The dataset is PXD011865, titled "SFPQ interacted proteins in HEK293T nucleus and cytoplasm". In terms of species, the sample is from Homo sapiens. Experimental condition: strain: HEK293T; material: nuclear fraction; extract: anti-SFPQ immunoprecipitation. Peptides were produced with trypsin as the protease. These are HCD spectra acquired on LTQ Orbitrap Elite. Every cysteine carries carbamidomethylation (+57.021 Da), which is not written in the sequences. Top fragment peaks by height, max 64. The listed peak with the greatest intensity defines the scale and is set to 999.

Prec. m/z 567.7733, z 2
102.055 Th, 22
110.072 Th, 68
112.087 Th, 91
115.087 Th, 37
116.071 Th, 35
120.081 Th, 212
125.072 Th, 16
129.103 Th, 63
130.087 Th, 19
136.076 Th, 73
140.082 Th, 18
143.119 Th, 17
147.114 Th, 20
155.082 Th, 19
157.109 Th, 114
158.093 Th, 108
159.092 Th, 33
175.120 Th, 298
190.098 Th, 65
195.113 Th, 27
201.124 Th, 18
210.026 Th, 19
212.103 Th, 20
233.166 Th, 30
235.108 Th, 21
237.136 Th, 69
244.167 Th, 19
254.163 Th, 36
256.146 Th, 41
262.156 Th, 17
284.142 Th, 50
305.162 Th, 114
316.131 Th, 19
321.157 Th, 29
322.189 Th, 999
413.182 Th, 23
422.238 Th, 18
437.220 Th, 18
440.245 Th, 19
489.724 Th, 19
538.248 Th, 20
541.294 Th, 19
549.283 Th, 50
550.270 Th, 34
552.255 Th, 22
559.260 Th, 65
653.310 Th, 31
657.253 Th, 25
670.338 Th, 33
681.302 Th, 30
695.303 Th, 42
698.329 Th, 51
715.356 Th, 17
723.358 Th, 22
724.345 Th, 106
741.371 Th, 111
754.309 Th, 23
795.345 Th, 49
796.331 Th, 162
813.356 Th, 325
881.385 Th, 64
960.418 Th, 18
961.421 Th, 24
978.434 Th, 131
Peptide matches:
* RPWEEDFR [0.99]
PTMs: none
Chemical formula: C51H71N15O15
Share of listed intensity explained: 76%
Backbone bonds with an ion: 6 of 7
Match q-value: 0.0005
Source protein: RNA-binding protein 12B (RBM12B, Q8IXT5)
Organism: Homo sapiens
Order not fixed by the main ion series: none
Annotated peaks:
102.055 Th, 22 <immonium E>
110.072 Th, 68 <n/a>
112.087 Th, 91 <immonium R-17>
115.087 Th, 37 <n/a>
116.071 Th, 35 <n/a>
120.081 Th, 212 <immonium F>
125.072 Th, 16 <n/a>
129.103 Th, 63 <n/a>
130.087 Th, 19 <n/a>
136.076 Th, 73 <n/a>
140.082 Th, 18 <n/a>
143.119 Th, 17 <n/a>
147.114 Th, 20 <n/a>
155.082 Th, 19 <n/a>
157.109 Th, 114 <y1-18>
158.093 Th, 108 <y1-17>
159.092 Th, 33 <immonium W>
175.120 Th, 298 <y1>
190.098 Th, 65 <n/a>
195.113 Th, 27 <n/a>
201.124 Th, 18 <n/a>
210.026 Th, 19 <n/a>
212.103 Th, 20 <n/a>
233.166 Th, 30 <n/a>
235.108 Th, 21 <n/a>
237.136 Th, 69 <b2-17>
244.167 Th, 19 <n/a>
254.163 Th, 36 <b2>
256.146 Th, 41 <int(PW-28)>
262.156 Th, 17 <n/a>
284.142 Th, 50 <int(PW)>
305.162 Th, 114 <y2-17>
316.131 Th, 19 <int(WE)>
321.157 Th, 29 <n/a>
322.189 Th, 999 <y2>
413.182 Th, 23 <int(PWE)>
422.238 Th, 18 <b3-18>
437.220 Th, 18 <y3>
440.245 Th, 19 <b3>
489.724 Th, 19 <y7(2+)>
538.248 Th, 20 <n/a>
541.294 Th, 19 <n/a>
549.283 Th, 50 <n/a>
550.270 Th, 34 <n/a>
552.255 Th, 22 <b4-17>
559.260 Th, 65 <prec-17(2+)>
653.310 Th, 31 <n/a>
657.253 Th, 25 <int(PWEED)>
670.338 Th, 33 <a5>
681.302 Th, 30 <b5-17>
695.303 Th, 42 <y5>
698.329 Th, 51 <b5>
715.356 Th, 17 <n/a>
723.358 Th, 22 <n/a>
724.345 Th, 106 <n/a>
741.371 Th, 111 <n/a>
754.309 Th, 23 <n/a>
795.345 Th, 49 <b6-18>
796.331 Th, 162 <b6-17>
813.356 Th, 325 <b6>
881.385 Th, 64 <y6>
960.418 Th, 18 <b7>
961.421 Th, 24 <y7-17>
978.434 Th, 131 <y7>